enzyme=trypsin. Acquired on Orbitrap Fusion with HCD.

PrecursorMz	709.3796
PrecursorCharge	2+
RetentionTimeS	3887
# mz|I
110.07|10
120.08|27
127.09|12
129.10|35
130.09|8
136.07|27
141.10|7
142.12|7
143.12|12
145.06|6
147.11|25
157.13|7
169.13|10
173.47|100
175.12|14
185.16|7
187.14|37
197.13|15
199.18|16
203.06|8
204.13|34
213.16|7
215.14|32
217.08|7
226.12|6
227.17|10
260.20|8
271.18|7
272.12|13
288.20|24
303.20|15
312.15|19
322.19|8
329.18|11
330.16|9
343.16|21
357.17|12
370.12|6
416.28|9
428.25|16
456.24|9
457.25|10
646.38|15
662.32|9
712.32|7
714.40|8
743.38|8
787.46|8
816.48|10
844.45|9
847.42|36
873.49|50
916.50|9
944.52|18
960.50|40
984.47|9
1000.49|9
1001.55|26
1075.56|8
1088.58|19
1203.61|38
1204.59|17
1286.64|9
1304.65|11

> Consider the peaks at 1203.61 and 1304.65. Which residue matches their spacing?
Delta = 101.04; match: threonine (T) (residue mass 101.05).

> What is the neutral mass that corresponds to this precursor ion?
1416.745 Da, i.e. (m/z − 1.00728) × 2.

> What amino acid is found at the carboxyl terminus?
Lysine, symbol K.

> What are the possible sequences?
LTDSGAGGLTELVGK
Reliability: almost certain
Close rivals: nothing close

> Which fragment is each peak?
y9: 873.49
y13: 1203.61
a2: 187.14
y1-18: 129.10
y2: 204.13
b2: 215.14
y11: 1001.55
y1: 147.11
b3-18: 312.15
y12: 1088.58
y10: 944.52
y9-18(2+): 428.25
b2-18: 197.13
y6: 646.38
y3: 303.20
y14: 1304.65
internal GGLT: 329.18
y8: 816.48
y4: 416.28
y14-18: 1286.64
b3: 330.16
y1-17: 130.09
internal DS: 203.06
internal TD: 217.08
internal LV-28: 185.16
internal LV: 213.16
internal SG: 145.06

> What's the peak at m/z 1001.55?
You are looking at y11 at m/z 1001.55, which corresponds to the last 11 residues (GAGGLTELVGK), charge 1+.

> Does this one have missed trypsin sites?
No.